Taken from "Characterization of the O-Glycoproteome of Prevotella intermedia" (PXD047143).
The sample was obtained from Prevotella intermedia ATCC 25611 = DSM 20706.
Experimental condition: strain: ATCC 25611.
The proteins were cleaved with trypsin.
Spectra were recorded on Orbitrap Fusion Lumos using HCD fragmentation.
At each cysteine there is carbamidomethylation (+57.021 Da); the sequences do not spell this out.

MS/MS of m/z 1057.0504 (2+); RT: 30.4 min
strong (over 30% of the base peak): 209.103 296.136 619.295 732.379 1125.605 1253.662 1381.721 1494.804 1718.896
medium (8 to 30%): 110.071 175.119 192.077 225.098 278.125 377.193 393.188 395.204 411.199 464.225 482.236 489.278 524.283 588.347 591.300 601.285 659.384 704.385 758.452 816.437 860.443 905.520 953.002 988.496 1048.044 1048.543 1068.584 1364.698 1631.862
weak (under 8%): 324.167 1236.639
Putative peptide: AHSVSHIQQGYFVAVNTVR (confidence 0.99)
Formula: C94H145N29O27; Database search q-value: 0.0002
Fragment ions:
175.119 y1
489.278 y4
588.347 y5
659.384 y6
758.452 y7
905.520 y8
1068.584 y9
1125.605 y10
1253.662 y11
1381.721 y12
1494.804 y13
1631.862 y14
816.437 y14^2
1718.896 y15
953.002 y17^2
209.103 b2
296.136 b3
395.204 b4
482.236 b5
619.295 b6
732.379 b7
860.443 b8
988.496 b9
1236.639 y11-NH3
1364.698 y12-NH3
278.125 b3-H2O
377.193 b4-H2O
464.225 b5-H2O
601.285 b6-H2O
591.300 a6
704.385 a7
1048.044 precursor-H2O^2
1048.543 precursor-NH3^2
225.098 HS internal
324.167 HSV internal
411.199 HSVS internal
110.071 imm(H)